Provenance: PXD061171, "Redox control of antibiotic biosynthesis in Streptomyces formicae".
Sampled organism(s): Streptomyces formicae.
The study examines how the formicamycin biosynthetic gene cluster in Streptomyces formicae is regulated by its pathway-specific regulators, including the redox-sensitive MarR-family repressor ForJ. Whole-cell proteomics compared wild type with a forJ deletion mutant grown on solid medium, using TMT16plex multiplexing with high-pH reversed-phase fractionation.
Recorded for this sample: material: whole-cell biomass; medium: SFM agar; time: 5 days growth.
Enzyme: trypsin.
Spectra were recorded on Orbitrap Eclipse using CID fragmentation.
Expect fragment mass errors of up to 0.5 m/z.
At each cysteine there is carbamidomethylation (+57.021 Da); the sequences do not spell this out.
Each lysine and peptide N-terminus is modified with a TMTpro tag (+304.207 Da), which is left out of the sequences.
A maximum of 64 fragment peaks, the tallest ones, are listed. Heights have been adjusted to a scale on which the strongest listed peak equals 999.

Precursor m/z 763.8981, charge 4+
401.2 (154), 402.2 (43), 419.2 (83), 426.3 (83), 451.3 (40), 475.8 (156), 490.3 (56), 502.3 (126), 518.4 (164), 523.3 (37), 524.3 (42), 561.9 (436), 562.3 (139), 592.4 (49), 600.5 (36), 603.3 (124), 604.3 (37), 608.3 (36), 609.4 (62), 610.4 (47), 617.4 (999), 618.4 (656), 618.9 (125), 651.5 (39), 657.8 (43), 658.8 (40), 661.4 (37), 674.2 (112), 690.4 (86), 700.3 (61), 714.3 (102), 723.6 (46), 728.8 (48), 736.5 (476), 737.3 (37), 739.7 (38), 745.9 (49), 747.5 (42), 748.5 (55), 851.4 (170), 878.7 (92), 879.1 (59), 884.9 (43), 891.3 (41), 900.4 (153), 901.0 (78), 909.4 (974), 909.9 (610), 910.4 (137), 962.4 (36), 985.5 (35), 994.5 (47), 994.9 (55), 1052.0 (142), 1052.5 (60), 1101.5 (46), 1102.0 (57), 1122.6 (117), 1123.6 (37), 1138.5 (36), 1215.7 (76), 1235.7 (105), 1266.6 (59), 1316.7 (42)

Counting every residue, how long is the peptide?
It has 26 residues.

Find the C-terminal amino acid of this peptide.
R (arginine).

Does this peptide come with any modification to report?
Negative.

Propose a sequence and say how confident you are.
FASLQVDGLPCFNAVGGLEVATTPER 0.99

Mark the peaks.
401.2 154 y3
402.2 43 y3+i
419.2 83 ?
426.3 83 b5^2
451.3 40 ?
475.8 156 b6^2
490.3 56 ?
502.3 126 y4
518.4 164 ?
523.3 37 b2
524.3 42 ?
561.9 436 b8^2
562.3 139 ?
592.4 49 b3-H2O
600.5 36 ?
603.3 124 y5
604.3 37 y5+i
608.3 36 ?
609.4 62 ?
610.4 47 ?
617.4 999 ?
618.4 656 ?
618.9 125 ?
651.5 39 ?
657.8 43 ?
658.8 40 ?
661.4 37 ?
674.2 112 y6
690.4 86 ?
700.3 61 ?
714.3 102 ?
723.6 46 ?
728.8 48 ?
736.5 476 ?
737.3 37 ?
739.7 38 ?
745.9 49 ?
747.5 42 ?
748.5 55 ?
851.4 170 b5
878.7 92 ?
879.1 59 ?
884.9 43 ?
891.3 41 ?
900.4 153 y17-H2O^2
901.0 78 ?
909.4 974 y17^2
909.9 610 ?
910.4 137 ?
962.4 36 ?
985.5 35 ?
994.5 47 y19^2
994.9 55 ?
1052.0 142 y20^2
1052.5 60 ?
1101.5 46 y21^2
1102.0 57 ?
1122.6 117 b8
1123.6 37 b8+i
1138.5 36 ?
1215.7 76 ?
1235.7 105 b9
1266.6 59 ?
1316.7 42 ?

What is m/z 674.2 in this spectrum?
The peak at m/z 674.2 belongs to y6, i.e. the last 6 residues (ATTPER), charge 1+.